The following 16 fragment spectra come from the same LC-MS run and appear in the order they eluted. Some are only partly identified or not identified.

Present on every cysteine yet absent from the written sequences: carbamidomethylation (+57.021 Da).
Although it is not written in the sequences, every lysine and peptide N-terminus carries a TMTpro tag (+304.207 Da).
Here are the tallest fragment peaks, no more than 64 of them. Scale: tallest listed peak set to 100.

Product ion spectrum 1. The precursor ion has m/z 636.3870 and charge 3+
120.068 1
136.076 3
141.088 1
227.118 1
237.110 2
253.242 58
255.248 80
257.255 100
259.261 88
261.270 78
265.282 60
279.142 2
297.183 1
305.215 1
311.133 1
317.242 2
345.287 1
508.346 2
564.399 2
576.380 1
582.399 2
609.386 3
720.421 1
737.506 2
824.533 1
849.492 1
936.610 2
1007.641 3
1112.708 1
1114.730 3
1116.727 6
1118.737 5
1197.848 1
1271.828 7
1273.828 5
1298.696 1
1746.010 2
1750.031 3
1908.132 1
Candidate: KAQAYQTGK
Confidence: 80%
Could also be: another sequence or form (20%)
Annotation:
ion	m/z
y2	508.346
y3	609.386
b1	737.506
b3	936.610
b4	1007.641
y4-NH3	720.421
immonium Y	136.076
intact tag	305.215

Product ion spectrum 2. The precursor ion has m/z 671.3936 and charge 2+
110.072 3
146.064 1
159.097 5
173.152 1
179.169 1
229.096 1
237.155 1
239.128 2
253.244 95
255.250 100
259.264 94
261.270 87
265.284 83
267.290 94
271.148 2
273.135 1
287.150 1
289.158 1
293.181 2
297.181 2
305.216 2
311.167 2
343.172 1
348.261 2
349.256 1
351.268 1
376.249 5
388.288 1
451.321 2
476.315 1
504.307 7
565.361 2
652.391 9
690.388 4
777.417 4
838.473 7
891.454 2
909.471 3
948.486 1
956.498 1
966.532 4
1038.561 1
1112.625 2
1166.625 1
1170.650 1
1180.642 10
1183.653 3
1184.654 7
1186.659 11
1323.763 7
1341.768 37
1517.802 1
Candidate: AGAWSNK
Confidence: 70%
Could also be: another sequence or form (30%)
Annotation:
ion	m/z
y1	451.321
y2	565.361
y3	652.391
y4	838.473
y6	966.532
b1	376.249
b3	504.307
b4	690.388
b5	777.417
b6	891.454
a1	348.261
a3	476.315
p	1341.768

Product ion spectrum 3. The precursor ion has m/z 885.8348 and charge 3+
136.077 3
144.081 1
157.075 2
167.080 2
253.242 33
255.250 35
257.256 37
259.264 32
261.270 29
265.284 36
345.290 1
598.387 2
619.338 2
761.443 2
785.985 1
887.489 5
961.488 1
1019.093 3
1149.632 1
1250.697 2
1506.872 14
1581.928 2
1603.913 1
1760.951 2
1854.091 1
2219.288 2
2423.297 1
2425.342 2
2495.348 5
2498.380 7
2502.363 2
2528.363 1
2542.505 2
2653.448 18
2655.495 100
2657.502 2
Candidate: ANEPSSALKPAGYYFK
Confidence: 90%
Could also be: none found
Calculated monoisotopic mass: 2654.4890 Da | Mass error: -2.4 ppm | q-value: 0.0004 | Specificity: one end was not made by the enzyme
Annotation:
ion	m/z
y2	598.387
y3	761.443
y7	1149.632
y8	1581.928
y13++	1019.093
b3	619.338
b7	961.488
b9	1506.872
b10	1603.913
p	2655.495
immonium Y	136.077

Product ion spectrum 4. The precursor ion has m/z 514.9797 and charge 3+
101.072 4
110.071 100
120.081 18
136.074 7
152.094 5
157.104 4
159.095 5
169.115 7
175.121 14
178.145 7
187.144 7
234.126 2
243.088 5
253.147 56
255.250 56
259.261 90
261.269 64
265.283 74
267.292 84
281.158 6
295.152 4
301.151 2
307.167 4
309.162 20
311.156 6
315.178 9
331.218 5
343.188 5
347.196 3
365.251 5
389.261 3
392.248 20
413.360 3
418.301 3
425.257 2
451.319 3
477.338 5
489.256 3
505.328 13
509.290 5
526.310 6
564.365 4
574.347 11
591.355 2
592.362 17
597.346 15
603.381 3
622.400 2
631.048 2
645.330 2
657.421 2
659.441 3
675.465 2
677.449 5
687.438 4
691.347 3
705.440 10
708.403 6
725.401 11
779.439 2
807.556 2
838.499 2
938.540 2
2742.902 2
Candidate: SLSLLQATLHR
Confidence: 99%
Could also be: none found
Calculated monoisotopic mass: 1541.9214 Da | Mass error: -2.7 ppm | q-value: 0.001 | Specificity: one end was not made by the enzyme
Annotation:
ion	m/z
y1	175.121
y3	425.257
y4	526.310
y5	597.346
y6	725.401
y7	838.499
b1	392.248
b2	505.328
b3	592.362
b4	705.440
y2-NH3	295.152
y4-NH3	509.290
b3-H2O	574.347
b4-H2O	687.438
a2	477.338
a3	564.365
a4	677.449
int(QAT)	301.151
immonium Q	101.072
immonium H	110.071

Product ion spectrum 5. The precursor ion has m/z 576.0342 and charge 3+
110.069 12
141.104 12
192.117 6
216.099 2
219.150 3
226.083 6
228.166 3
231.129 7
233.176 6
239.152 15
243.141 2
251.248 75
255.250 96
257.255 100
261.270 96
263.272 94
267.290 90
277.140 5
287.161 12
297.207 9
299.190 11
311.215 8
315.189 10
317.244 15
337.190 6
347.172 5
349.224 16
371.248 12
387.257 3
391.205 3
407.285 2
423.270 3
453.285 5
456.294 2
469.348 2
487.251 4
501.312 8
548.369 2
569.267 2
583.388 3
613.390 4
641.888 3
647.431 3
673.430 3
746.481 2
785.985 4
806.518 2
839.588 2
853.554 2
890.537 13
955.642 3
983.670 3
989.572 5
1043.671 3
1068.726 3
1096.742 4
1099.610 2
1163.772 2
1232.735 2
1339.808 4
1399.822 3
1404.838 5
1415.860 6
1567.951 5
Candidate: KVFLENVIR
Confidence: 55%
Could also be: another sequence or form (45%)
Annotation:
ion	m/z
y4	501.312
y8	989.572
b4	1096.742
b5++	613.390
b6	1339.808
a3	955.642

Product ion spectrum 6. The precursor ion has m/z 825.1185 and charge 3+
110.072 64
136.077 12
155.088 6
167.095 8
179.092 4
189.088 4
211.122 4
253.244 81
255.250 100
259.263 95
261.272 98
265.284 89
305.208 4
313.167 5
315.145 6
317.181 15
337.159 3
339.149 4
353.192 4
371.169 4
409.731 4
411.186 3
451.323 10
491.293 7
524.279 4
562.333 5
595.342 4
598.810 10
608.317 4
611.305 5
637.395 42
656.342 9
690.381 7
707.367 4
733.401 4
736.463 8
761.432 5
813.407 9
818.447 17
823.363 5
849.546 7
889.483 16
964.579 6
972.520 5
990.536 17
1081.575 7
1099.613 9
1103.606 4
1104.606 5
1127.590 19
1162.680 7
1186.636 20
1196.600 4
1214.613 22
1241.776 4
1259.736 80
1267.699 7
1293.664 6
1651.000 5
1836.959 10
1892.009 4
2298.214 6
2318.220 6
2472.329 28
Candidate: WAAGAGATHSPPTDLVWK
Confidence: 99%
Could also be: none found
Calculated monoisotopic mass: 2472.3411 Da | Mass error: -3.0 ppm | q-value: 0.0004 | Specificity: one end was not made by the enzyme
Annotation:
ion	m/z
y1	451.323
y2	637.395
y3	736.463
y4	849.546
y5	964.579
y7	1162.680
y8	1259.736
b1	491.293
b2	562.333
b4	690.381
b5	761.432
b6	818.447
b7	889.483
b8	990.536
b9	1127.590
b10	1214.613
b11++	656.342
b16	1836.959
y10-H2O++	733.401
b8-H2O	972.520
b10-H2O	1196.600
b10-H2O++	598.810
b11-H2O	1293.664
a10	1186.636
int(PPTD)	411.186
immonium H	110.072

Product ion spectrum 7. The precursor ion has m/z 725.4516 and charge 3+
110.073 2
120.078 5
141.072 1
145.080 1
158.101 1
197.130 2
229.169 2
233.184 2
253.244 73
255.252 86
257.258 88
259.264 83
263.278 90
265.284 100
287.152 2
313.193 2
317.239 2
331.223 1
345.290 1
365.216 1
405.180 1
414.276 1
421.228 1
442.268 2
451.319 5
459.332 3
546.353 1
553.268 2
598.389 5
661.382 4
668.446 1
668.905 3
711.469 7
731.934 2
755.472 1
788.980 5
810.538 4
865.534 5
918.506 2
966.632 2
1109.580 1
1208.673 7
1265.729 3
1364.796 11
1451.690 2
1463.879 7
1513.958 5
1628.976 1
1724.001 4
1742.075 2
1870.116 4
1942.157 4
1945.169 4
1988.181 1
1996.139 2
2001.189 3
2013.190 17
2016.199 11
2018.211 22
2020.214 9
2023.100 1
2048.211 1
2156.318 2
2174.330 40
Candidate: QLDKDGVVLFK
Confidence: 90%
Could also be: none found
Calculated monoisotopic mass: 2173.3292 Da | Mass error: +1.7 ppm | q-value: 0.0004 | Specificity: one end was not made by the enzyme
Annotation:
ion	m/z
y1	451.319
y2	598.389
y3	711.469
y4	810.538
y6	966.632
y8	1513.958
y9	1628.976
y10	1742.075
b2	546.353
b3	661.382
b6	1265.729
b7	1364.796
b8	1463.879
b9++	788.980
b10	1724.001
p	2174.330
immonium F	120.078

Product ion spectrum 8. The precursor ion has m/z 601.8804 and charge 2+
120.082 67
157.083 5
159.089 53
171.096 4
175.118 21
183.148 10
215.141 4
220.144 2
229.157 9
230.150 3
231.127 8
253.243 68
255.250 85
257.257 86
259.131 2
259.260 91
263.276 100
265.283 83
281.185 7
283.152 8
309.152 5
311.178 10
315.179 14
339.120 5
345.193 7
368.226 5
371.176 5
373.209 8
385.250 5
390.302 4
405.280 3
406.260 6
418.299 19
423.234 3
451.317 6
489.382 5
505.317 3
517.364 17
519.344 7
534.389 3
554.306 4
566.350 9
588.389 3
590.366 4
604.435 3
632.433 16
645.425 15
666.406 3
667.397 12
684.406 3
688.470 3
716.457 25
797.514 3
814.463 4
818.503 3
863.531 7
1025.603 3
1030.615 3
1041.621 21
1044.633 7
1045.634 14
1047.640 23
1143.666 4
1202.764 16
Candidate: TLLWPLR
Confidence: 55%
Could also be: another sequence or form (45%)
Annotation:
ion	m/z
y1	175.118
y3	385.250
y5	684.406
y6	797.514
b1	406.260
b2	519.344
b3	632.433
b4	818.503
y3-NH3	368.226
y4-NH3	554.306
y5-NH3	667.397
a3	604.435
immonium W	159.089

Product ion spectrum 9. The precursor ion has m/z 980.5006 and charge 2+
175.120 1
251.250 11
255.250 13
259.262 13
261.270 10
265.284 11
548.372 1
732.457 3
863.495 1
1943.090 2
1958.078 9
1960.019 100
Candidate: GAVLVCDMSSNFLSR
Confidence: 60%
Could also be: another sequence or form (40%)
Annotation:
ion	m/z
y1	175.120

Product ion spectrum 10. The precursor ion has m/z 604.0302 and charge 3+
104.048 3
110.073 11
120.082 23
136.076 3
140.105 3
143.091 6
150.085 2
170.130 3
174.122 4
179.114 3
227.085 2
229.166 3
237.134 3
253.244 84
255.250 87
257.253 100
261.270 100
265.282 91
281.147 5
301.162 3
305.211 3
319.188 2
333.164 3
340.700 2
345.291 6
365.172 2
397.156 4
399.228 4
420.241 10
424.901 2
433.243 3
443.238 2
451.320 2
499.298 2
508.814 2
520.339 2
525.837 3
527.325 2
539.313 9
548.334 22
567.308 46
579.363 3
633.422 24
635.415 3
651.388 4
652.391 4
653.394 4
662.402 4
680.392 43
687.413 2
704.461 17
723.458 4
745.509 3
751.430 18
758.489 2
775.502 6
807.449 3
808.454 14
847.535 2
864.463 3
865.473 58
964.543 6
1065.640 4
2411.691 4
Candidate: DFLAGGVAAAIS(-h2o)K
Confidence: 85%
Could also be: another sequence or form (15%)
Calculated monoisotopic mass: 1809.0646 Da | Mass error: +2.3 ppm | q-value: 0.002
Annotation:
ion	m/z
y1	451.320
y2	520.339
y3	633.422
y4	704.461
y5	775.502
b1	420.241
b2	567.308
b3	680.392
b4	751.430
b5	808.454
b6	865.473
b7	964.543
y12-NH3++	687.413
a2	539.313
a3	652.391
immonium F	120.082

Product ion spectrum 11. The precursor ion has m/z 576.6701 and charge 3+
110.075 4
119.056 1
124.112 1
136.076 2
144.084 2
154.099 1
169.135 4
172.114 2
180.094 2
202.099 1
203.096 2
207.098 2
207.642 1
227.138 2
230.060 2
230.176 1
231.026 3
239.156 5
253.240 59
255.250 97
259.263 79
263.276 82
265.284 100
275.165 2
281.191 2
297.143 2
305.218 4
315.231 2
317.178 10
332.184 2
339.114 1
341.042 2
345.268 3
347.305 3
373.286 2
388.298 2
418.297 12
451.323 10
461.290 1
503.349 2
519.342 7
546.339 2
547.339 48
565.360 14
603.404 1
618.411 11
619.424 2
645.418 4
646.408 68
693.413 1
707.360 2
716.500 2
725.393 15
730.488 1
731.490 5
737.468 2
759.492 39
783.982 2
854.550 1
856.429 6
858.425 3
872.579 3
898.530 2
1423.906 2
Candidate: LEVLLMCNK
Confidence: 99%
Could also be: none found
Calculated monoisotopic mass: 1726.9971 Da | Mass error: -5.0 ppm | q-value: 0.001 | Specificity: one end was not made by the enzyme
Annotation:
ion	m/z
y1	451.323
y2	565.360
y3	725.393
y4	856.429
b1	418.297
b2	547.339
b3	646.408
b4	759.492
b5	872.579
a2	519.342
a3	618.411

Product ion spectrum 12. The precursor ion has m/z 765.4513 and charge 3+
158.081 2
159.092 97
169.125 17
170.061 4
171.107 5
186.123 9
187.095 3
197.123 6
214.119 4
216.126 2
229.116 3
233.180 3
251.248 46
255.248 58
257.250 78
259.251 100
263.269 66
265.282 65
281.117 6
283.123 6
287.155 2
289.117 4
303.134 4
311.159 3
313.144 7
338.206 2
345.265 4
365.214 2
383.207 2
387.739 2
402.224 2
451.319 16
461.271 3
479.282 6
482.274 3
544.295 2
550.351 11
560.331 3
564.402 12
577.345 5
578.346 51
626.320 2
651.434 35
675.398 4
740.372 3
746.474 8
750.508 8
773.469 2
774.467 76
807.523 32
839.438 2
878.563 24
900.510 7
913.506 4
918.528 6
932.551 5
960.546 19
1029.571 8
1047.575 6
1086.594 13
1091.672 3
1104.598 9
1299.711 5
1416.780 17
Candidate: SSVPVWSGVNVAGVSLK
Confidence: 99%
Could also be: none found
Calculated monoisotopic mass: 2293.3291 Da | Mass error: +1.3 ppm | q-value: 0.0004 | Specificity: one end was not made by the enzyme
Annotation:
ion	m/z
y1	451.319
y2	564.402
y3	651.434
y4	750.508
y5	807.523
y6	878.563
y8	1091.672
b2	479.282
b3	578.346
b4	675.398
b5	774.467
b6	960.546
b7	1047.575
b8	1104.598
b11	1416.780
b2-H2O	461.271
b3-H2O	560.331
b7-H2O	1029.571
b8-H2O	1086.594
a3	550.351
a5	746.474
a6	932.551
int(VN-CO)	186.123
int(VN)	214.119
int(PVW)	383.207
int(VPVW)	482.274
immonium W	159.092

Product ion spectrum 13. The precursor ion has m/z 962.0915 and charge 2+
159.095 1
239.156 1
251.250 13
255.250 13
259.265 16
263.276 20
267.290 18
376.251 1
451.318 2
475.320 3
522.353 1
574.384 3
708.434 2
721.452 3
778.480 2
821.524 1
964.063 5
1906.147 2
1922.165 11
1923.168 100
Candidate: AVVFGPNLLWAK
Confidence: 90%
Could also be: none found
Calculated monoisotopic mass: 1922.1639 Da | Mass error: +2.4 ppm | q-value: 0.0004 | Specificity: one end was not made by the enzyme
Annotation:
ion	m/z
y1	451.318
y2	522.353
y3	708.434
y4	821.524
b1	376.251
b2	475.320
b3	574.384
b4	721.452
b5	778.480
p	1923.168

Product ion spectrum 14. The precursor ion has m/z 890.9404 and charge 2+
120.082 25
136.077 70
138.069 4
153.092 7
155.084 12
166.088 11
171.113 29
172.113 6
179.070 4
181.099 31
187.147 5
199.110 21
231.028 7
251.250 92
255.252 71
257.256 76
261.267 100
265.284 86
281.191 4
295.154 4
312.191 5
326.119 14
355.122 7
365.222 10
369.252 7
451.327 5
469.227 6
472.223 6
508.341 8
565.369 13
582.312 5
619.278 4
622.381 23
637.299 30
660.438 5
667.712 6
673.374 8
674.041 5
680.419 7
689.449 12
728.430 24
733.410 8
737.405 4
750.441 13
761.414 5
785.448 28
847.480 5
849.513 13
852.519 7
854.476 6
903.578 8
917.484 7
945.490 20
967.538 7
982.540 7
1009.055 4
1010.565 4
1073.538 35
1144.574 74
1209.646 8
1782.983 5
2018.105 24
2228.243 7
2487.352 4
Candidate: FLYGCQAPTICF
Confidence: 99%
Could also be: none found
Calculated monoisotopic mass: 1779.8649 Da | Mass error: +0.8 ppm | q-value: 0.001 | Specificity: one end was not made by the enzyme
Annotation:
ion	m/z
y1	166.088
y2	326.119
y5	637.299
b2	565.369
b3	728.430
b4	785.448
b5	945.490
b6	1073.538
b7	1144.574
a5	917.484
int(PTI)	312.191
int(PTIC)	472.223
immonium F	120.082
immonium Y	136.077

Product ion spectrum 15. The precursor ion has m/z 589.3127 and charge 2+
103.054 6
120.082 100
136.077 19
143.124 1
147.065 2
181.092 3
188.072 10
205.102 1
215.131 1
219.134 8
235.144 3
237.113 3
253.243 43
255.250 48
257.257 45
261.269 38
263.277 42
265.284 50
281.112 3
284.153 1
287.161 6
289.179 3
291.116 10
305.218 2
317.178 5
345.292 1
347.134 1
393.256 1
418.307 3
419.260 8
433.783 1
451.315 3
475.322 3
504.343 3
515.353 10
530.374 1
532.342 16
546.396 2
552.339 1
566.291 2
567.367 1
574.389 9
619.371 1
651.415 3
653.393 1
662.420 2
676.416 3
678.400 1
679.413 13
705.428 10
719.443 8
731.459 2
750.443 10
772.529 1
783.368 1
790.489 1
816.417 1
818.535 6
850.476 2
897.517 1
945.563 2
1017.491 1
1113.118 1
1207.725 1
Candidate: NLFAFFD
Confidence: 35%
Could also be: another sequence or form (65%)
Annotation:
ion	m/z
y2	281.112
b1	419.260
b2	532.342
b3	679.413
b4	750.443
b5	897.517
a2	504.343
a3	651.415
immonium F	120.082

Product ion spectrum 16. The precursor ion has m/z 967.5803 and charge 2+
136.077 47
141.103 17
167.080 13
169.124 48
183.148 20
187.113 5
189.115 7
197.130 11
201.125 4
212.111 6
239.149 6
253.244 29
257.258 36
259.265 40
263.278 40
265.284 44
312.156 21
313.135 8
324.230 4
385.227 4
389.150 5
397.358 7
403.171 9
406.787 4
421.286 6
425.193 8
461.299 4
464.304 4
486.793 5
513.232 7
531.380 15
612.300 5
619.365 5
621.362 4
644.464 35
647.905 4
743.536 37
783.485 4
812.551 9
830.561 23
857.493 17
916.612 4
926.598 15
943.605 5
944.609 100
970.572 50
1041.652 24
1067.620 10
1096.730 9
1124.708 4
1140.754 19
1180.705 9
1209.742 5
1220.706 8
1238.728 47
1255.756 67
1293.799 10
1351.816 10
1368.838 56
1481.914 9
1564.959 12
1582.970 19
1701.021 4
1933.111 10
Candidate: LLIVSNPVDILTYVA
Confidence: 70%
Could also be: ILIVSNPVDILTYVA (25%)
Mass alone cannot separate the I and L versions.
Annotation (best match):
ion	m/z
b2	531.380
b3	644.464
b4	743.536
b5	830.561
b6	944.609
b7	1041.652
b9	1255.756
b10	1368.838
b11	1481.914
b12	1582.970
b5-H2O	812.551
b6-H2O	926.598
b9-NH3	1238.728
b10-NH3	1351.816
b12-H2O	1564.959
a6	916.612
int(PVD)	312.156
immonium Y	136.077

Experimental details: Sample organism: Cricetulus griseus. The digest was prepared with trypsin. Instrument for these spectra: timsTOF Pro.